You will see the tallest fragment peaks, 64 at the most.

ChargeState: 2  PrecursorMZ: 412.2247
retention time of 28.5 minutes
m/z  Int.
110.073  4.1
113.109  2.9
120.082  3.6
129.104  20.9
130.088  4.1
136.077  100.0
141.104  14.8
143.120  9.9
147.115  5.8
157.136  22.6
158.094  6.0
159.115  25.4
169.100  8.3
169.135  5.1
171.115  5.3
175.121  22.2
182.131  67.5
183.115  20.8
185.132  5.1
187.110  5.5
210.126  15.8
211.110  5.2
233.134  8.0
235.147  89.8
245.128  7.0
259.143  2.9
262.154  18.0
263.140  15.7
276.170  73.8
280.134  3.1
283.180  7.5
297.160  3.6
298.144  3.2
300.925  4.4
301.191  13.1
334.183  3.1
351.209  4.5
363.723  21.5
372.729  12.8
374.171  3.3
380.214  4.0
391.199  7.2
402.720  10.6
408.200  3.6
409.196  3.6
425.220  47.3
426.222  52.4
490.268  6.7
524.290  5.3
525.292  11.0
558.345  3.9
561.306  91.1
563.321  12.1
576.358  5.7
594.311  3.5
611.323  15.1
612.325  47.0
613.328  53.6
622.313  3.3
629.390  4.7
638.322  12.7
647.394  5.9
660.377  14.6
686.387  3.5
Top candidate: M(+15.99)LSTISR
Reliability: highly likely, 90%
Formula: C33H62N10O12S
Precursor mass error: +9.6 ppm
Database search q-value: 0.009
Precursor neutral mass: 822.435 Da
Residues the ladder does not order: M1-L2, S3-I5
Peak assignments: y(1)-NH3 (158.09), y(1) (175.12), a(2) (233.13), y(2)-NH3 (245.13), y(2) (262.15), y(5) (563.32)

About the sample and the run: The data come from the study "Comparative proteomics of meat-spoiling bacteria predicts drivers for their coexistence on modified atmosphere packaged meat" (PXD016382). The sample: material: bacterial cells; medium: meat simulation medium; time: exponential growth phase. Protease: trypsin. Fragmentation was carried out by HCD, with Q Exactive HF-X as the instrument.